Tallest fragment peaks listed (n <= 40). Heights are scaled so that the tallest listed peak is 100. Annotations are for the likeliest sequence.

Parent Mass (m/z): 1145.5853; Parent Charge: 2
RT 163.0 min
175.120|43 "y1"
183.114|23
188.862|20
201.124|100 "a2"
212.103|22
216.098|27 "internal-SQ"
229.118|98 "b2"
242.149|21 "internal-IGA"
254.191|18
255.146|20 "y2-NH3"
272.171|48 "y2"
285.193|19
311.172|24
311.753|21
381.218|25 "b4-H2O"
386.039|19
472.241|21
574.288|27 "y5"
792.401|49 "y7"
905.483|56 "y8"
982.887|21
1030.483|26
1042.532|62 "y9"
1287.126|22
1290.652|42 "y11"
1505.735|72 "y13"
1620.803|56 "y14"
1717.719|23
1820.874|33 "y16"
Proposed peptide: EVIGASIDSQFTHLAFSNTPR - firm, 99%
PTMs: none | Elemental formula: C101H156N28O33 | Theoretical neutral mass: 2289.1390 Da | Error: +7.5 ppm | Matched intensity: 74% | Bond coverage: 11 of 20 | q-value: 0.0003 | Source protein: Peroxiredoxin (CHLRE_02g114600v5, A8I2V3) | Residues: 68-88 | Measured neutral mass: 2289.156 Da

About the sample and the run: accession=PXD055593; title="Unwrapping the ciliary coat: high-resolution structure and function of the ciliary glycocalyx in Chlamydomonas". Sample: Chlamydomonas reinhardtii. Sample details: strain: M32; genotype: wild type; material: isolated cilia. Proteolysis: trypsin. Fragment spectra were generated by HCD and measured on Q Exactive HF.